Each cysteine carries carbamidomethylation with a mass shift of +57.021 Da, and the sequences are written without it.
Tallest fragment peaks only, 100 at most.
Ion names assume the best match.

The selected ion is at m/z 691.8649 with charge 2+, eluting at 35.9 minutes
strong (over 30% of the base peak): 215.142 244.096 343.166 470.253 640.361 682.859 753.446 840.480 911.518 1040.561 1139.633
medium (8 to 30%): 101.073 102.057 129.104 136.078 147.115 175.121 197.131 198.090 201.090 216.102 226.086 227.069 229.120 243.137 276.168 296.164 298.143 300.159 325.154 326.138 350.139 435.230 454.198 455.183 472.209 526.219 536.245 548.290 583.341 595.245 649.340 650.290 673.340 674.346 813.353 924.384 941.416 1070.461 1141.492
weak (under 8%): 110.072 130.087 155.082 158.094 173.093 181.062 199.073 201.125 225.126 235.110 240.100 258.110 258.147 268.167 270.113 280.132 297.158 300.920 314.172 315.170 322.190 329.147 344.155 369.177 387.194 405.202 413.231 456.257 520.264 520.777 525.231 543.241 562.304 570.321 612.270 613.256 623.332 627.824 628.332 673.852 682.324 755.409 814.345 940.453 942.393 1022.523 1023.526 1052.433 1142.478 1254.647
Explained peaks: 101.07 a1, 102.06 imm E, 110.07 imm H, 158.09 y1-NH3, 173.09 int(EA-CO), 175.12 y1, 201.09 int(EA), 201.13 int(SI), 216.10 a2, 226.09 b2-H2O, 227.07 b2-NH3, 229.12 int(VE), 244.10 b2, 258.15 int(SIG), 276.17 y2, 300.16 int(VEA), 315.17 a3, 325.15 b3-H2O, 326.14 b3-NH3, 343.17 b3, 387.19 int(VEAS), 413.23 y3, 454.20 b4-H2O, 455.18 b4-NH3, 470.25 y4, 472.21 b4, 526.22 b5-NH3, 570.32 y11²⁺, 583.34 y5, 612.27 b6-H2O, 613.26 b6-NH3, 623.33 y6-NH3, 640.36 y6, 682.86 parent-H2O²⁺, 753.45 y7, 840.48 y8, 911.52 y9, 1023.53 y10-NH3, 1040.56 y10, 1139.63 y11
Assignment: QDVEASIGIGHTR, high, 99%
Formula: C57H95N19O21
Calculated mass: 1381.6950 Da
Precursor mass error: +14.6 ppm
Explained intensity: 62%
Cleavages seen: 11 of 12
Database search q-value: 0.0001
Source protein: Glutamine--fructose-6-phosphate aminotransferase [isomerizing] (glmS, A0AAW8RB48)
Protein positions: 61-73
Neutral mass: 1381.715 Da
Residues the ladder does not order: Q1-D2
Further peaks fit a co-eluting peptide: ELAEQYNMEEK, 2+, precursor 692.32. Ions: 147.12 y1, 243.14 b2, 405.20 y3, 536.25 y4, 650.29 y5, 813.35 y6, 941.42 y7, 1070.46 y8, 1141.49 y9

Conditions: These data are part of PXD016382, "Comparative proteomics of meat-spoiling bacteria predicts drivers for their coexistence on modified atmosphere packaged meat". The sample: material: bacterial cells; medium: meat simulation medium; time: exponential growth phase. The protease here was trypsin. The instrument was Q Exactive HF-X, and the fragmentation method was HCD.